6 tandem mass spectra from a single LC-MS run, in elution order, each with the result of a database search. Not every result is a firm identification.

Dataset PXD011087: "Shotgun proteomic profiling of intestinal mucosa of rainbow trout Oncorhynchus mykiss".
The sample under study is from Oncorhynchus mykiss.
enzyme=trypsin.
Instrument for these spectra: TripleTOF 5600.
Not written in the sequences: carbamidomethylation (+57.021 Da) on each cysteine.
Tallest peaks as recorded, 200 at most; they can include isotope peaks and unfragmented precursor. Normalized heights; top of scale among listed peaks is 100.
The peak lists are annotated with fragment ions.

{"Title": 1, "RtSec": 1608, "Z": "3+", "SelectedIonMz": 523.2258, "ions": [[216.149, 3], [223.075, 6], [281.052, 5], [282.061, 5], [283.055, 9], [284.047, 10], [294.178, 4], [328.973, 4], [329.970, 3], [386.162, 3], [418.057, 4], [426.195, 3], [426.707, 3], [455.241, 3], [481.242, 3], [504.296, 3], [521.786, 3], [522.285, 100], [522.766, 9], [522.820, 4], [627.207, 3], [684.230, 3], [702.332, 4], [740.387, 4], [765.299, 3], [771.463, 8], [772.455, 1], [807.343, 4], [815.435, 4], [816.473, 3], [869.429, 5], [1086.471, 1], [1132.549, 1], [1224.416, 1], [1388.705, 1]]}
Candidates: unknown

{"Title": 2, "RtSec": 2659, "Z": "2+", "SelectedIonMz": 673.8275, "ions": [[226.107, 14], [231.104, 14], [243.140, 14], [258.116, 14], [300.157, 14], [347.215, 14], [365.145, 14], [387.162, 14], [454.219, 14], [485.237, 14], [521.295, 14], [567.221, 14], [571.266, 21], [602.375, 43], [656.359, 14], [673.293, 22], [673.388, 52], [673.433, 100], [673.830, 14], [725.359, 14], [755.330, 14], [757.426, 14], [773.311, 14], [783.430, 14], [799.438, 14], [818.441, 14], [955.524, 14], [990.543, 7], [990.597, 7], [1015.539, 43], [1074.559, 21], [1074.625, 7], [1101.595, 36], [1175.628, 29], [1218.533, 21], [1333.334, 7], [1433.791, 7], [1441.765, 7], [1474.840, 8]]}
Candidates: unknown

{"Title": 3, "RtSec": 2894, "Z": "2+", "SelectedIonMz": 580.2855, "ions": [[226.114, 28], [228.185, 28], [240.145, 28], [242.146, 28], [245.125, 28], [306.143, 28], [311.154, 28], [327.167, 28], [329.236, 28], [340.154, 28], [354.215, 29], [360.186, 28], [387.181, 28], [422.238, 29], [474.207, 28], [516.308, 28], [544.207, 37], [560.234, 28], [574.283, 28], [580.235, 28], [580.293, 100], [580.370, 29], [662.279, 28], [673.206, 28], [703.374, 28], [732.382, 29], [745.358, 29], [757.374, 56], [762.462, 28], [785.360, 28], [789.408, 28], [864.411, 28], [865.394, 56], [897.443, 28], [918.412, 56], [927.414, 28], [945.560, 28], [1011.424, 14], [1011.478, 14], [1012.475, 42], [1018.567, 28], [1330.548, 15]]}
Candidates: not identified

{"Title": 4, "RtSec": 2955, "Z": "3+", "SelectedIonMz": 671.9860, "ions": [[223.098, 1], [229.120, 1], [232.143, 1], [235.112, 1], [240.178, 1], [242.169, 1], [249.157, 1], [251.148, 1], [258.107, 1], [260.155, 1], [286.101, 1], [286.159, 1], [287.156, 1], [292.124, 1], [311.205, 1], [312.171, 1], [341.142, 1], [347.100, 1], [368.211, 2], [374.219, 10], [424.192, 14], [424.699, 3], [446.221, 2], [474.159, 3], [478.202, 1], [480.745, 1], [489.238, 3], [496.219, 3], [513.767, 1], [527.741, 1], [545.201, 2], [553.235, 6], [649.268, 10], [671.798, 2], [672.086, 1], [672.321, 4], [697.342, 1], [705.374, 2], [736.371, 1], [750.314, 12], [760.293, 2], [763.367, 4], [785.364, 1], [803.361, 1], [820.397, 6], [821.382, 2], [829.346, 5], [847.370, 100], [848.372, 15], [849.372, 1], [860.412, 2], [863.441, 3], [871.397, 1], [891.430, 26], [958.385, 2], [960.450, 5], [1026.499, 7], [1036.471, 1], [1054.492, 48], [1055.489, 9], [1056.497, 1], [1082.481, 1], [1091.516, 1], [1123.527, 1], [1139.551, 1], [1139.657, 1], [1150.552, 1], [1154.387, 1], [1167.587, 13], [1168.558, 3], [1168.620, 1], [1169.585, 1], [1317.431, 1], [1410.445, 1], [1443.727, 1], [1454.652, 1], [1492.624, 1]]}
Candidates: not identified

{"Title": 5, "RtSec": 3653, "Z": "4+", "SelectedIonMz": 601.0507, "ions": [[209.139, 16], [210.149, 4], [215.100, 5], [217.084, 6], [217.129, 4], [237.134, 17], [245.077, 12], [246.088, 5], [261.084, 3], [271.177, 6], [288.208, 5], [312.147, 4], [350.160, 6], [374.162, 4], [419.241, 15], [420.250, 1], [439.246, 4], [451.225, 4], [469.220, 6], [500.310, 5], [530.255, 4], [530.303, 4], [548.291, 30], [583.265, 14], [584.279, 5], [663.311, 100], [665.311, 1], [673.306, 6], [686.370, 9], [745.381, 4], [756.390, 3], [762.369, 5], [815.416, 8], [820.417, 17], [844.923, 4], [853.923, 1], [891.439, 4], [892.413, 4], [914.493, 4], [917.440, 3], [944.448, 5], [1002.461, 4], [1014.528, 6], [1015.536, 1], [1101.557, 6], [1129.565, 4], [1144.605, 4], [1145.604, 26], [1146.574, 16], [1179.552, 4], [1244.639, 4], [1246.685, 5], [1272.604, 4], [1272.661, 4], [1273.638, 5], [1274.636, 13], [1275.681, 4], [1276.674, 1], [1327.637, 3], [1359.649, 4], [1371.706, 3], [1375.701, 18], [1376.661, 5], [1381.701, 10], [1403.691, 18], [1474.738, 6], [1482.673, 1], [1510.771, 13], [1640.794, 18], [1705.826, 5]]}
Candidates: unassigned

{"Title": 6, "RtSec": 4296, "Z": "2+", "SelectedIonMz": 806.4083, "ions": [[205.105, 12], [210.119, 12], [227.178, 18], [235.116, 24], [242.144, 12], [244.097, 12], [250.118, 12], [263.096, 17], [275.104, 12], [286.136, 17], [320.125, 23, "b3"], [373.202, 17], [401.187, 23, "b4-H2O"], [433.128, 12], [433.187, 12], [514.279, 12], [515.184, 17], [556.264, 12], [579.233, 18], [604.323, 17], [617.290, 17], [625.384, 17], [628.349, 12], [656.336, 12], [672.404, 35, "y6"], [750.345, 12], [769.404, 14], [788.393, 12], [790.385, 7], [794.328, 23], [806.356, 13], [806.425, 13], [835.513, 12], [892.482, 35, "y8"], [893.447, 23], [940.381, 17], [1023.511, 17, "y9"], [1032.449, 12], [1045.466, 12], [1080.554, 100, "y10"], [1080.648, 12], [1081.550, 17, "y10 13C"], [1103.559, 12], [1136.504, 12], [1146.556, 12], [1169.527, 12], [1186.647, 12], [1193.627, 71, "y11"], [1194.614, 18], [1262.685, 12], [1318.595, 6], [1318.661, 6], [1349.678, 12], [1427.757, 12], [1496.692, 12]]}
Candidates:
#1 FDGVLGMGYPTISVR: 0.90
Modified residues: none | Precursor error: -6.6 ppm